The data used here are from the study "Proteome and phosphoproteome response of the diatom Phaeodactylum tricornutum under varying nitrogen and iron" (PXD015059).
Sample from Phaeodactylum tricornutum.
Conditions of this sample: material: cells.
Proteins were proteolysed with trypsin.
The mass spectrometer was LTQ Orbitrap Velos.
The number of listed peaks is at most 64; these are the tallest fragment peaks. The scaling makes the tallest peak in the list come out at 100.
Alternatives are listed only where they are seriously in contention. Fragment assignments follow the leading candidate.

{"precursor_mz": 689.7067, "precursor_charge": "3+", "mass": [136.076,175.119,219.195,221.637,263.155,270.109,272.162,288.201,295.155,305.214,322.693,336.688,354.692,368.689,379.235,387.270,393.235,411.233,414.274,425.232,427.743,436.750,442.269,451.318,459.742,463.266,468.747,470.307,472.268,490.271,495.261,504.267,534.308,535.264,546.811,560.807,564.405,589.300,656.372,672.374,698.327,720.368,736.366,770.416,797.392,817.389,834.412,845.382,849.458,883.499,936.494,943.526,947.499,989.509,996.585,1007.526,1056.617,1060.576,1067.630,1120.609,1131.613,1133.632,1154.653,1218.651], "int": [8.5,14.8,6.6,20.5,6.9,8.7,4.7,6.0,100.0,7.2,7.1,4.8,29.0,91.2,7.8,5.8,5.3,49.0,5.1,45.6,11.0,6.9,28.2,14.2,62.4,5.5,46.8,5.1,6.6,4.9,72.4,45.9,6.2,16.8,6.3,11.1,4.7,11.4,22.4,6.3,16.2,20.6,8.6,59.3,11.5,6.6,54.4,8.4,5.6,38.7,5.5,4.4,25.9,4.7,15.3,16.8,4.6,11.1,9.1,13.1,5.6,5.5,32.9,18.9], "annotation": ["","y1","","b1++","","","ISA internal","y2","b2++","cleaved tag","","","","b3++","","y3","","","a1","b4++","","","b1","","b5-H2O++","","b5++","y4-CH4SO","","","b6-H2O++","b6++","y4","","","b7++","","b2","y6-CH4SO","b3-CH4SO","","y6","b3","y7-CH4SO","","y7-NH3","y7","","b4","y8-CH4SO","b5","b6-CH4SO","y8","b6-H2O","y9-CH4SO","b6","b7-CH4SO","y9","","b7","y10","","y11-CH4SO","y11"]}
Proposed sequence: (+304.21)-HM(+15.99)FISALINGEM(+15.99)VLR
Match confidence: secure, 99%
Other candidates: none found
Mods: an iTRAQ 8-plex tag on the N-terminus, oxidation on M2 and oxidation on M12
Calculated monoisotopic mass: 2066.0960 Da
Precursor mass error: +1.1 ppm
Share of listed intensity explained: 79%
Bonds covered: 13 of 14
Precursor neutral mass: 2066.098 Da
Residues whose order the peaks leave open: G10-E11